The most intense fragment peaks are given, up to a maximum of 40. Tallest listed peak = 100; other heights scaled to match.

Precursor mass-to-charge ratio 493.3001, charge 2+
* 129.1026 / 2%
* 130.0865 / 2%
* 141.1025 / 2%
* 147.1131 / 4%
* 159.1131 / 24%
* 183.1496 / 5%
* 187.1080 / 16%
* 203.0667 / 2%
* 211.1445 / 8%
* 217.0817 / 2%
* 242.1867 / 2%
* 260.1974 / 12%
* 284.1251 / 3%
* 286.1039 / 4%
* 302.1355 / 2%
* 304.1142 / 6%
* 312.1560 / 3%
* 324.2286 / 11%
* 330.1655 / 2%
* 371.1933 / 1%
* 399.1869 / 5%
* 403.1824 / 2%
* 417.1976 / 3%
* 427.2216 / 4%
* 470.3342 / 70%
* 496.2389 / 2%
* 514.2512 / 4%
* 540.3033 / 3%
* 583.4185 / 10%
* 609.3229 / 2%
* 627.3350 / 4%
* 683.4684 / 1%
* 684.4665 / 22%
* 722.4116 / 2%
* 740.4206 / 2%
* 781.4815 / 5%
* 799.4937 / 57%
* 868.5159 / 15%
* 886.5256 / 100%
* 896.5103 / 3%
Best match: VSDTLPILK
Estimated confidence: 0.99
Modifications: none
Chemical formula: C45H80N10O14
Error: +0.1 ppm
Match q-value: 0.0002
Source protein: Pentatricopeptide repeat-containing protein 2, mitochondrial-like (LOC113504744, A0A7E5WRQ0)
Location: 274-282
Taxon: Trichoplusia ni
Measured neutral mass: 984.586 Da
Stretches of unproven order: P6-I7
Marked peaks: y1+ = 147.1131, y2+ = 260.1974, y4+ = 470.3342, y5+ = 583.4185, y6+ = 684.4665, y7+ = 799.4937, y8+ = 886.5256, b2+ = 187.1080, b3+ = 302.1355, b4+ = 403.1824, y1-H2O+ = 129.1026, y1-NH3+ = 130.0865, y2-H2O+ = 242.1867, y7-H2O+ = 781.4815, y8-H2O+ = 868.5159, b3-H2O+ = 284.1251, a2+ = 159.1131, internal LP-CO = 183.1496, internal SD = 203.0667, internal LP = 211.1445, internal DT = 217.0817, internal SDT-H2O = 286.1039, internal SDT = 304.1142, internal DTL-H2O = 312.1560, internal LPI = 324.2286, internal DTL = 330.1655, internal SDTL = 417.1976, internal DTLP = 427.2216

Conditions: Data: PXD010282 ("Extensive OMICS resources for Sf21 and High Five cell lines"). Organisms in this study: Spodoptera frugiperda and Trichoplusia ni. Recorded for this sample: strain: High Five; material: cells; extract: tryptic peptides, high pH reversed-phase prefractionated; method: MaxQuant Andromeda peak list, HCD FTMS. Cleavage enzyme: trypsin. Charge deconvolution was applied to those fragments whose charge was readable.